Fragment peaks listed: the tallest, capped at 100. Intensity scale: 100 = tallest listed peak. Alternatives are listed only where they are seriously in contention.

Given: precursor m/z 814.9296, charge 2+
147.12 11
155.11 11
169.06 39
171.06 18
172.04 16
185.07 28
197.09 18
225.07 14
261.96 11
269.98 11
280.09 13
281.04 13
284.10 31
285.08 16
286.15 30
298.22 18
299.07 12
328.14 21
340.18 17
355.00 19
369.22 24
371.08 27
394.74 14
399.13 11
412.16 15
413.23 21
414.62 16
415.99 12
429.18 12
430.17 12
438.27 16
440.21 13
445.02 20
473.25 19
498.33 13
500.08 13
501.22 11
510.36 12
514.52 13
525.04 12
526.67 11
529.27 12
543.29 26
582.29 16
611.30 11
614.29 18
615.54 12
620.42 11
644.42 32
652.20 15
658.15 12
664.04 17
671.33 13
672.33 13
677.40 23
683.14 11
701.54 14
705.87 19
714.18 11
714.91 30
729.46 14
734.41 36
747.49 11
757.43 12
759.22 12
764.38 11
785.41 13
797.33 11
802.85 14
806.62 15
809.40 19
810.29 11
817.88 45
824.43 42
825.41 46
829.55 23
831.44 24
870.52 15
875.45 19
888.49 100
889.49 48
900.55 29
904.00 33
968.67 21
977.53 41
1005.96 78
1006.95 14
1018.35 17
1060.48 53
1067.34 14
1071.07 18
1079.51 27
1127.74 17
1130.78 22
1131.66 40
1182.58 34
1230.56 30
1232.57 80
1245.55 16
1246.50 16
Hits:
1) LSPVTAC(cam)AGQTLQFK(+8)	99%
PTMs: carbamidomethylation on C7 and a heavy SILAC label on K15
Chemical formula: C65[13C]6H117N17[15N]2O22S
Calculated mass: 1627.8483 Da
Source protein: NHL repeat-containing protein 2 (NHLRC2, Q8NBF2)
Neutral mass: 1627.845 Da
Order taken from the database: L1-S2, G9-Q10, Q13-F14
Annotated peaks: y1+ = 155.11; y3+ = 430.17; y4+ = 543.29; y5+ = 644.42; y7+ = 829.55; y8+ = 900.55; y9+ = 1060.48; y10+ = 1131.66; y11+ = 1232.57; y13++ = 714.91; b3+ = 298.22; b5+ = 498.33; y2-H2O+ = 284.10; y3-NH3+ = 413.23; b3-H2O+ = 280.09; b12-NH3+ = 1182.58; a4+ = 369.22

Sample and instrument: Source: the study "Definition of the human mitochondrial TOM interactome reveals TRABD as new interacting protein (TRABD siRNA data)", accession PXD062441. The analysed material came from Homo sapiens. Experimental condition: strain: HEK293 Flp-In T-REx; material: whole cell lysate; medium: SILAC DMEM high glucose with 10% dialyzed FBS; time: 72 h after siRNA transfection; silac mix: TRABD siRNA versus non-targeting siRNA. The proteins were cleaved with trypsin. Peptides were fragmented with HCD and the spectra were recorded on Orbitrap Ascend. Fragment tolerance: 0.5 m/z.